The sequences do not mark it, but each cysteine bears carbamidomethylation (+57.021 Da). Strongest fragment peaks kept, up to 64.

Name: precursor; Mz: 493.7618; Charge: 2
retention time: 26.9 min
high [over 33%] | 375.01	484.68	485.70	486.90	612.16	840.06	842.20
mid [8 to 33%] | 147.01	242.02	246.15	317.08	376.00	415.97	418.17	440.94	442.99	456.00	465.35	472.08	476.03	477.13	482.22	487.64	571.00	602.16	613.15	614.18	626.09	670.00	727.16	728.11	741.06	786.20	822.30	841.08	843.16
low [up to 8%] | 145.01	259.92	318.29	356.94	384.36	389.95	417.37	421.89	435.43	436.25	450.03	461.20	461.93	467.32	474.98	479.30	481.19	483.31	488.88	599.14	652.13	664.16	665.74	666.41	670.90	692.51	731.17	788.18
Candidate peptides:
1. GSDDPVVAVK	99%
PTMs: none; Elemental formula: C42H71N11O16; Explained intensity: 57%; Bonds covered: 9 of 9; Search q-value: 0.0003; Stretches of unproven order: none
Peaks accounted for: b2 = 145.01, y1 = 147.01, b3-H2O = 242.02, y2 = 246.15, b3 = 259.92, y3 = 317.08, b4-H2O = 356.94, b4 = 375.01, b4 13C = 376.00, y4 = 415.97, y9++ = 465.35, b5 = 472.08, p-H2O++ = 484.68, b6 = 571.00, y6 = 612.16, y6 13C = 613.15, b7-H2O = 652.13, b7 = 670.00, b7 13C = 670.90, y7 = 727.16, y7 13C = 728.11, b8 = 741.06, b9-H2O = 822.30, b9 = 840.06, b9 13C = 841.08, y8 = 842.20, y8 13C = 843.16

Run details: Digest: trypsin. Precursor fragmentation: CID. MS2 resolution: low (0.5 m/z tolerance).